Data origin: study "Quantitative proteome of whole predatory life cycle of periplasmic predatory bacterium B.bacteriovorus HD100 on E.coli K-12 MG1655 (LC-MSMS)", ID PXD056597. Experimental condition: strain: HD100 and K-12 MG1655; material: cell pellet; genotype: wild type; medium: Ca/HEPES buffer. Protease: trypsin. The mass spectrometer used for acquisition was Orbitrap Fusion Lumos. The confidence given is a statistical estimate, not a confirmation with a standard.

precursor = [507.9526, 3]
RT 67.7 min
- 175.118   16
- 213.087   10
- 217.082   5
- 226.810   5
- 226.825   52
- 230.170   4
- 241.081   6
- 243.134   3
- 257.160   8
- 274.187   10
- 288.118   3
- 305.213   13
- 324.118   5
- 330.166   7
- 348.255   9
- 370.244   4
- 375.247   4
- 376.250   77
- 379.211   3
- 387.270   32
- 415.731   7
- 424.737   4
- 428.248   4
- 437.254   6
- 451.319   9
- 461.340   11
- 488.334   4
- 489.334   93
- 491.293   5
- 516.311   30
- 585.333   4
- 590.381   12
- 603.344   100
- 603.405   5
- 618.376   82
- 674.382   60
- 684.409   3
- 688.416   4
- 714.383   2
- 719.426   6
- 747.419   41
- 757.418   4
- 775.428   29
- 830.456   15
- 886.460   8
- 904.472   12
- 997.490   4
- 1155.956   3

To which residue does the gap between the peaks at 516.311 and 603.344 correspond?
gap=87.033; residue=serine (S); residue mass=87.032

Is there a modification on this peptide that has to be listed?
Yes, report a TMTpro tag on the N-terminus.

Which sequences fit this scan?
[+304.2071]-ALEETASEIVR, 99%

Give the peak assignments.
y1	175.118
SE internal	217.082
LE internal	243.134
y2-NH3	257.160
y2	274.187
ASE internal	288.118
intact tag	305.213
SEI internal	330.166
a1	348.255
y3-NH3	370.244
b1	376.250
y7-H2O++	379.211
y3	387.270
a2	461.340
b2	489.334
y4	516.311
y5-H2O	585.333
a3	590.381
y5	603.344
b3	618.376
y6	674.382
a4	719.426
b4	747.419
y7-H2O	757.418
y7	775.428
b5-H2O	830.456
y8-H2O	886.460
y8	904.472

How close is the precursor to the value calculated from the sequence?
Computed m/z 507.9530, giving -0.7 ppm error.

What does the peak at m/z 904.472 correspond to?
That's y8 at m/z 904.472, in other words the last 8 residues (ETASEIVR), charge 1+.